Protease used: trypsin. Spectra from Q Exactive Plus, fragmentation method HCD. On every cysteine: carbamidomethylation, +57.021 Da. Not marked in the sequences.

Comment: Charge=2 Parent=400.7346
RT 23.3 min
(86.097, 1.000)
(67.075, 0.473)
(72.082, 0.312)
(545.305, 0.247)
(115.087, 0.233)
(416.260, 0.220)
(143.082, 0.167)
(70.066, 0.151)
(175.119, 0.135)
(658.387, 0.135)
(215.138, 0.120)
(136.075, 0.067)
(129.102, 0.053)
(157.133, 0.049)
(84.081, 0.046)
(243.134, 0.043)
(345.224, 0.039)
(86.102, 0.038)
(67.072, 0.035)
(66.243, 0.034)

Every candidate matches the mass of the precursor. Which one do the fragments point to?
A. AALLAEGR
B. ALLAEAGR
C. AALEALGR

Option C, AALEALGR. Matches (b and y ions) = 4 for A, 1 for B and 6 for C.

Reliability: 99%
Fragment annotation:
86.097 → imm. L/I
115.087 → a2
143.082 → b2
175.119 → y1
215.138 → int. LE-CO
243.134 → int. LE
345.224 → y3
416.260 → y4
545.305 → y5
658.387 → y6